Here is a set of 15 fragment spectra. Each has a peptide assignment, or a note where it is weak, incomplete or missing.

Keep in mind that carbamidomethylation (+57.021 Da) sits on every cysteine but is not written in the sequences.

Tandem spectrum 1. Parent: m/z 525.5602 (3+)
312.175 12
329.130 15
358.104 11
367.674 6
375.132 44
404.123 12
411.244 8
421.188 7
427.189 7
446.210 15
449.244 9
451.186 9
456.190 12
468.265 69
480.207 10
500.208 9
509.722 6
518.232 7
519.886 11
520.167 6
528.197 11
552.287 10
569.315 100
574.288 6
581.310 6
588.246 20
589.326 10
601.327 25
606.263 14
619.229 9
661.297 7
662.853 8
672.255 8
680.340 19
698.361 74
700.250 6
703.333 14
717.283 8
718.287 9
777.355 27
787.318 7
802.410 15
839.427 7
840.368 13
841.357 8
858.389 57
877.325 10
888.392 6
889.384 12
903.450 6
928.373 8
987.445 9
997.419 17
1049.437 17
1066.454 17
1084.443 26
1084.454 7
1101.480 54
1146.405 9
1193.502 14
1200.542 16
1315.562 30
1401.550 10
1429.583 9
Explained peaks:
ion	m/z
y2	312.18
y3	411.24
y4	468.27
y5	569.32
y6	698.36
y7	858.39
y8	987.45
y9	1101.48
y10	1200.54
y11	1315.56
b3	375.13
b5	588.25
b6	717.28
b7	877.33
y5-NH3	552.29
y6-H2O	680.34
y7-H2O	840.37
y7-NH3	841.36
y7-NH3++	421.19
y9-NH3	1084.44
b4-H2O	456.19
b6-NH3	700.25
b10-H2O	1146.41
precursor-NH3+++	519.89
NEC internal	404.12
Match: CVDVNECETGVHR
Confidence: 99%
Mods: only the fixed ones; Precursor mass error: -1.6 ppm

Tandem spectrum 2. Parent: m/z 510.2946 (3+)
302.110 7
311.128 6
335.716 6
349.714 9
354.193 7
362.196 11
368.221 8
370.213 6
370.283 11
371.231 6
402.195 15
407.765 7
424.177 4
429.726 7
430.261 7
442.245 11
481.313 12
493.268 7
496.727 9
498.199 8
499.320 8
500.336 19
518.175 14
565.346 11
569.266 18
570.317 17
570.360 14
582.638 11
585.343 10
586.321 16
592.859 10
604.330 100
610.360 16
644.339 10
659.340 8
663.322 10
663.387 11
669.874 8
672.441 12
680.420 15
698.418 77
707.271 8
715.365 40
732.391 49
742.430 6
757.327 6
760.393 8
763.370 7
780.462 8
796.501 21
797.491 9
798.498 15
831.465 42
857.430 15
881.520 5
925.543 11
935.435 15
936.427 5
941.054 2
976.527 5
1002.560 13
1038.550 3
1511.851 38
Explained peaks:
ion	m/z
y3	362.20
y5	604.33
y6	732.39
y7	831.47
b3	370.28
b4	499.32
b5	570.36
b6	698.42
b6++	349.71
b7	797.49
b8	925.54
y5-H2O	586.32
y6-NH3	715.37
b4-H2O	481.31
b6-H2O	680.42
b7-NH3	780.46
KLE internal	371.23
Match: KKLEAQVQELQSK
Confidence: 99%
Mods: none; Precursor mass error: -0.1 ppm

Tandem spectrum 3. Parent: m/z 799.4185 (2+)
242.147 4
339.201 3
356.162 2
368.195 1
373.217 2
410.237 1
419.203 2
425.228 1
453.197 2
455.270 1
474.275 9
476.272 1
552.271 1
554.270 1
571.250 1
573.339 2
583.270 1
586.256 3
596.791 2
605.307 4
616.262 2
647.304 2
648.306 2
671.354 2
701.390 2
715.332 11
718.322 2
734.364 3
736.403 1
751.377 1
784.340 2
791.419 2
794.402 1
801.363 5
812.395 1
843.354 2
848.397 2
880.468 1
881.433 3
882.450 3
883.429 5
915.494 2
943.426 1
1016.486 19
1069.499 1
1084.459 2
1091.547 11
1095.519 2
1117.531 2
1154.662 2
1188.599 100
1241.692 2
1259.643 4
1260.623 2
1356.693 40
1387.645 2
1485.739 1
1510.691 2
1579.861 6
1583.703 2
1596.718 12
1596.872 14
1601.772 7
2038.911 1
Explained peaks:
ion	m/z
y4	474.28
y5	573.34
y6	736.40
y9	1091.55
y10	1188.60
y11	1259.64
y12	1356.69
b2	242.15
b3	339.20
b4	410.24
y13-NH3++	734.36
PPEE internal	453.20
PPEEY internal	616.26
PPEEYV internal	715.33
Match: IQPAPPEEYVPMVK
Confidence: 99%
Mods: none; Precursor mass error: +0.2 ppm

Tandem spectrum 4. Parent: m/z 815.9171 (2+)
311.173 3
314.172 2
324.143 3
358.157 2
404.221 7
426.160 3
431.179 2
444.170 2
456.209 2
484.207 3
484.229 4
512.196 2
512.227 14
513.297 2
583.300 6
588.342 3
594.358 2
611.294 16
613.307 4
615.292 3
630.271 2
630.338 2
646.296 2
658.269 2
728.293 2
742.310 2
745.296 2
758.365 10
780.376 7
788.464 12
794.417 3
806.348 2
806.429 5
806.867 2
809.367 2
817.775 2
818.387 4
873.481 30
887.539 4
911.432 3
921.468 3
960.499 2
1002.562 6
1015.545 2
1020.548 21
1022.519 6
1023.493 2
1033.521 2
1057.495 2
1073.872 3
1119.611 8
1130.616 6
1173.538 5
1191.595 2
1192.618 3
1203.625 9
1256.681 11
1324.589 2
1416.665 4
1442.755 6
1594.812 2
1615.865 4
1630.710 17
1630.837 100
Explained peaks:
ion	m/z
y8	873.48
y9	1020.55
y10	1119.61
y11	1256.68
y12	1442.76
b4	512.23
b5	611.29
b6	758.37
a4	484.23
a5	583.30
precursor	1630.84
Match: STWHVFPVSSSIQR
Confidence: 90%
Mods: none; Precursor mass error: -4.1 ppm

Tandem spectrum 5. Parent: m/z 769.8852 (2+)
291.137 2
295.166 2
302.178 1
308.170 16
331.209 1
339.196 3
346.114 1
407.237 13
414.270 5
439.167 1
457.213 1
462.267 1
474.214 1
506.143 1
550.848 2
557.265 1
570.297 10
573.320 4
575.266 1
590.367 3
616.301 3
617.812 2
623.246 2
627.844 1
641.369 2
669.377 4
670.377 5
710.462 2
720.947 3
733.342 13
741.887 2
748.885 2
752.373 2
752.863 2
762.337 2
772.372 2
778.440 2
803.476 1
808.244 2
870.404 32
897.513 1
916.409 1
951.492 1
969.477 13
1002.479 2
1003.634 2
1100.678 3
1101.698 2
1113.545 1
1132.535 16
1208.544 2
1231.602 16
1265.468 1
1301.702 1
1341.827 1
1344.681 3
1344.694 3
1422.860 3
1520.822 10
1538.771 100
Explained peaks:
ion	m/z
y3	331.21
y6	573.32
y7	733.34
y8	870.40
y9	969.48
y10	1132.54
y11	1231.60
y11++	616.30
y12	1344.68
b3	308.17
b4	407.24
b5	570.30
b6	669.38
b11	1208.54
precursor	1538.77
Match: GHIVYVHCNAGVGR
Confidence: 99%
Mods: only the fixed ones; Precursor mass error: -0.9 ppm

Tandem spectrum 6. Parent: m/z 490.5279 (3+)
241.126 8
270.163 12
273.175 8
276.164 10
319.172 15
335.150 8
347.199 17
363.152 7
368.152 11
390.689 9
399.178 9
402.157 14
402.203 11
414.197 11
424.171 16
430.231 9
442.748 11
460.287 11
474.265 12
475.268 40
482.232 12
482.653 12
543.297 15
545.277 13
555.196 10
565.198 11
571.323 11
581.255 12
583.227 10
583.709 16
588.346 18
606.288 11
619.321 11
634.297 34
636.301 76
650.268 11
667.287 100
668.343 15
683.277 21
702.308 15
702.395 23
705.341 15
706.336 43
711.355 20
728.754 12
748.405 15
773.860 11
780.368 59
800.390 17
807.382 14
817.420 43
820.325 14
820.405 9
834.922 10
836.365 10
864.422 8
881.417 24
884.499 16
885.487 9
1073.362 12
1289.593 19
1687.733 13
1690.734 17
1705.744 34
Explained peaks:
ion	m/z
y2	335.15
y6	820.33
y8++	555.20
y9++	583.71
b6	650.27
y6-NH3++	402.16
Match: FGVGCEHTCSCR
Confidence: 90%
Mods: only the fixed ones; Precursor mass error: -1.8 ppm

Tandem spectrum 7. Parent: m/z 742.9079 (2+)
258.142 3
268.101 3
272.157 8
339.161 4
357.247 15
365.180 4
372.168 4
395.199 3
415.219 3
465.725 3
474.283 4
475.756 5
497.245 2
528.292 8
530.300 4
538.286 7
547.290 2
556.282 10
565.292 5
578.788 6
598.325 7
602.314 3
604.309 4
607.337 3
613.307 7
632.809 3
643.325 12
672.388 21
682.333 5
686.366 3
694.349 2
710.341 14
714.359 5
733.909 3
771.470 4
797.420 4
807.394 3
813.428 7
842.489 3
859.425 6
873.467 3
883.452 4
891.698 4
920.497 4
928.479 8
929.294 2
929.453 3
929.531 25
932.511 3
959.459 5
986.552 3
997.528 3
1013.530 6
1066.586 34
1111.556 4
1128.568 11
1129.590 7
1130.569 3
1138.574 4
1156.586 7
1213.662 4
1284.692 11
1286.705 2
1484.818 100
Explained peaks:
ion	m/z
y3	357.25
y6	672.39
y7	771.47
y8	842.49
y9	929.53
y10	1066.59
y11	1213.66
y11++	607.34
y12	1284.69
b3	272.16
b5	556.28
b6	643.33
b7	714.36
b8	813.43
b10	1013.53
b11	1128.57
b12++	613.31
y11-H2O++	598.33
b5-H2O	538.29
b12-H2O++	604.31
a5	528.29
a7	686.37
precursor-H2O++	733.91
SAV internal	258.14
FHS internal	372.17
VSLD internal	415.22
Match: SIAFHSAVSLDPIK
Confidence: 99%
Mods: none; Precursor mass error: -1.5 ppm

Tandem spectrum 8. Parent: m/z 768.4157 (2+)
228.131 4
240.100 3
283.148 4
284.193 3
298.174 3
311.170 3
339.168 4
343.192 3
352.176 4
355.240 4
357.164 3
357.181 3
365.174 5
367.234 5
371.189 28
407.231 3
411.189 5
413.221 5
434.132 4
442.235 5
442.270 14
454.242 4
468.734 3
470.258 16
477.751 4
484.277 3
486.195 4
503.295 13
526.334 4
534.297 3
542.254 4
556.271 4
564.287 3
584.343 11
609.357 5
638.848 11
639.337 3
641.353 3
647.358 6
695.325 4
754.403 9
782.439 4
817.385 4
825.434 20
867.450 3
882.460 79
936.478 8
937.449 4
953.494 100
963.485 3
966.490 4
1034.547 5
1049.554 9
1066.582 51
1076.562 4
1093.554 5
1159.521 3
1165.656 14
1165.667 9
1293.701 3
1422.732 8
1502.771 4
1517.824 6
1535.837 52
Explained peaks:
ion	m/z
y5	503.30
y7	754.40
y8	825.43
y8++	413.22
y9	882.46
y10	953.49
y11	1066.58
y12	1165.66
y13	1293.70
y13++	647.36
y14	1422.73
b3	371.19
b4	470.26
b8	782.44
y10-NH3	936.48
y10-NH3++	468.73
y11-NH3	1049.55
y13-NH3++	638.85
a3	343.19
a4	442.27
precursor	1535.84
Match: LEQVIAGANHSGAIR
Confidence: 99%
Mods: none; Precursor mass error: -3.1 ppm

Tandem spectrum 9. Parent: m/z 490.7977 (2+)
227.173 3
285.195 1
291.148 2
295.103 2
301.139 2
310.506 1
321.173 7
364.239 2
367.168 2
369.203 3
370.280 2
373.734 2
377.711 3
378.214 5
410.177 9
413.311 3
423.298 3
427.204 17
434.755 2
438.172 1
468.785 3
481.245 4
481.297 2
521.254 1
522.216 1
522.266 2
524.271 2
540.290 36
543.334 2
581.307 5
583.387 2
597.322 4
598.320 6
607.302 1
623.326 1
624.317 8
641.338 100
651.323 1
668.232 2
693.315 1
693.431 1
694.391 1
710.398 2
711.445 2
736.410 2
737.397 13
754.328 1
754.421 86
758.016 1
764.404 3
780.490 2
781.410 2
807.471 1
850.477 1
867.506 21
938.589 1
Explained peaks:
ion	m/z
y3	427.20
y4	540.29
y5	641.34
y5++	321.17
y6	754.42
y6++	377.71
y7	867.51
b2	227.17
y3-NH3	410.18
y5-H2O	623.33
y5-NH3	624.32
y6-H2O	736.41
y6-NH3	737.40
y6-NH3++	369.20
y7-NH3	850.48
b4-H2O	423.30
Match: LLITIHDR
Confidence: 99%
Mods: none; Precursor mass error: -0.6 ppm

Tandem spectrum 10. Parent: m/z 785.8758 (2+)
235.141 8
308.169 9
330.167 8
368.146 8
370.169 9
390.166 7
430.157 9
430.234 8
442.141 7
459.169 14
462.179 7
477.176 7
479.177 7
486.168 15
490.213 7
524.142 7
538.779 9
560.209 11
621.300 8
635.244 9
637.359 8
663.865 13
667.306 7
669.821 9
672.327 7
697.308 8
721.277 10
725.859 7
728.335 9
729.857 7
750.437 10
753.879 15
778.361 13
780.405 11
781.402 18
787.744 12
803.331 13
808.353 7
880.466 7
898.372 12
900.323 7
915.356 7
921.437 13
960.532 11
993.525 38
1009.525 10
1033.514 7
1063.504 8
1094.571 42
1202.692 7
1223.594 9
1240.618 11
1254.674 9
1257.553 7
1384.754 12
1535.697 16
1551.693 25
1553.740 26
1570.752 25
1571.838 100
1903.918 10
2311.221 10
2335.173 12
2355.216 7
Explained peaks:
ion	m/z
y5	637.36
y6	750.44
y9	993.53
y10	1094.57
y11++	621.30
b5	477.18
b7	635.24
y10-H2O++	538.78
y11-H2O	1223.59
b5-H2O	459.17
b6-H2O	560.21
Match: GGNTM[Oxidation]TGDAIDYLVK
Confidence: 90%
Mods: oxidation on M5; Precursor mass error: +1.6 ppm

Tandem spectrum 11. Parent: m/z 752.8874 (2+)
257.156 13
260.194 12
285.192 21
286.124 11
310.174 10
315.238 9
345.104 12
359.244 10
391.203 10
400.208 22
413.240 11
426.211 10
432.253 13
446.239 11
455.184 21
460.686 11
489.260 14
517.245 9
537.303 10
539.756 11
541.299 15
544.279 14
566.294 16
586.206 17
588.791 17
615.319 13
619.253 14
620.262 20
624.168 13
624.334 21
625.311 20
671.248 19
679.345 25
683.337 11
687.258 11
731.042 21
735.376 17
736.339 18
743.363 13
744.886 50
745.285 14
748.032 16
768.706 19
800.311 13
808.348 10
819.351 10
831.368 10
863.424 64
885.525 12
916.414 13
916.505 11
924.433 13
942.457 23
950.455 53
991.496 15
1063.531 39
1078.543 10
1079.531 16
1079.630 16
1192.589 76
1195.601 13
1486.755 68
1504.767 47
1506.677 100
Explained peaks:
ion	m/z
y4	537.30
y7	863.42
y8	950.46
y9	1063.53
y10	1192.59
b6-H2O	624.33
b6-NH3	625.31
a3	285.19
precursor	1504.77
Match: QAIELSPDNQYVK
Confidence: 90%
Mods: none; Precursor mass error: +2.2 ppm

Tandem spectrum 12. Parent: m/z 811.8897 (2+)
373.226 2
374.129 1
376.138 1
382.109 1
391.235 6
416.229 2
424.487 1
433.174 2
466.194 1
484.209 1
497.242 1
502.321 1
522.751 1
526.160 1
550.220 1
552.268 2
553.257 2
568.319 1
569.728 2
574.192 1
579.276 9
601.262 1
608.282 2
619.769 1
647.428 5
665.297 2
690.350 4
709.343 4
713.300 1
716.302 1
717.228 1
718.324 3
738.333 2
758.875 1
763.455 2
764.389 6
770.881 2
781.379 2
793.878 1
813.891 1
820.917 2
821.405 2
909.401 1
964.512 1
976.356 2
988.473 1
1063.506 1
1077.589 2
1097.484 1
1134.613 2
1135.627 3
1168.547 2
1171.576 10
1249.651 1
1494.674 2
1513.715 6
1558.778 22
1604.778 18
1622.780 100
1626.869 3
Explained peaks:
ion	m/z
y3	391.24
y5	647.43
y8	964.51
y9	1077.59
y10	1134.61
y11	1249.65
b9	976.36
b12++	665.30
y3-H2O	373.23
b11-CH4SO	1168.55
precursor	1622.78
Match: M[Oxidation]PEDGLSDDKKPFK
Confidence: 90%
Mods: oxidation on M1; Precursor mass error: -0.6 ppm

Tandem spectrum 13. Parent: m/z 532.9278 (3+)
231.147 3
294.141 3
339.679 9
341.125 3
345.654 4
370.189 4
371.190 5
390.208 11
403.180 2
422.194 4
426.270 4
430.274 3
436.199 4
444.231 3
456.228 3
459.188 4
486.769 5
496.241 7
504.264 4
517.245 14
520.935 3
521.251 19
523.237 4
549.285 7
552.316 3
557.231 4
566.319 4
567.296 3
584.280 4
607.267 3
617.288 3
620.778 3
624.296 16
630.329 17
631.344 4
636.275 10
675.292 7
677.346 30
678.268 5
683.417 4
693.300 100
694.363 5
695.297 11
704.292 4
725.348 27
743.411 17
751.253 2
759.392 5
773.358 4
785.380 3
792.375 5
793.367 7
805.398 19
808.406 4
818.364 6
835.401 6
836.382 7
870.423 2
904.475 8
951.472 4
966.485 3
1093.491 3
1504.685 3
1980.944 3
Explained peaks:
ion	m/z
y3	390.21
y4	521.25
y5	636.28
y6	693.30
y7	792.38
b3	436.20
b4	549.29
b5	677.35
b6	805.40
b7	904.48
y6-H2O	675.29
b7-NH3++	444.23
Match: KFCIQQVGDMTNR
Confidence: 98%
Mods: only the fixed ones; Precursor mass error: +4.2 ppm

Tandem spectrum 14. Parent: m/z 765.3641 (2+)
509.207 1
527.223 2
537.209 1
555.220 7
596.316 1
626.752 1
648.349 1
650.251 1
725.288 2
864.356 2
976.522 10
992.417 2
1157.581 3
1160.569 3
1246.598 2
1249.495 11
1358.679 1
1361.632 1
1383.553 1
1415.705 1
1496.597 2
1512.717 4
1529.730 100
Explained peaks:
ion	m/z
y11	1246.60
y12	1361.63
Match: APDSRPEEALDSSR
Confidence: 60%

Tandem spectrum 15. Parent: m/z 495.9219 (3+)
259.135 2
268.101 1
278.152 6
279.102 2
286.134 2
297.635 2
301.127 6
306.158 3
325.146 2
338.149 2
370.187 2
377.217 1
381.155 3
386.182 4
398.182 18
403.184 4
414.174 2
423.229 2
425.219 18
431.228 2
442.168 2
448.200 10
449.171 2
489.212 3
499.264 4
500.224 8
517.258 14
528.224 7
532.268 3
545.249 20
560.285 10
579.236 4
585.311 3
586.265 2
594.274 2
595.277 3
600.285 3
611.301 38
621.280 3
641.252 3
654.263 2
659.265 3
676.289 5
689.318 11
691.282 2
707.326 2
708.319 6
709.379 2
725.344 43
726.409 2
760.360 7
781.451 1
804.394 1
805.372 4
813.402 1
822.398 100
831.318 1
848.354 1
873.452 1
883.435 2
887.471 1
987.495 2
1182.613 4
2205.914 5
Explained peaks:
ion	m/z
y3	423.23
y4	560.29
y5	689.32
y6	760.36
y7	873.45
y8	987.50
b3	386.18
b4	499.26
b9++	532.27
b6-NH3	709.38
Match: HTFLNIAEHFEK
Confidence: 90%
Mods: none; Precursor mass error: +1.8 ppm

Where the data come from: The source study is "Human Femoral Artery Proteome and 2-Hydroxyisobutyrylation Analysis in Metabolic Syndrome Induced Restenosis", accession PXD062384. Organism of origin: Homo sapiens. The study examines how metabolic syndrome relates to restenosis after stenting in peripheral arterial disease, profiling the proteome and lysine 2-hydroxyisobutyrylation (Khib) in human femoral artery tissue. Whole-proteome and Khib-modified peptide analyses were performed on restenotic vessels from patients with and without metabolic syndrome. Protein digestion was performed with trypsin. Instrument used: timsTOF Pro. Note that fragments of known charge are reported as if singly charged.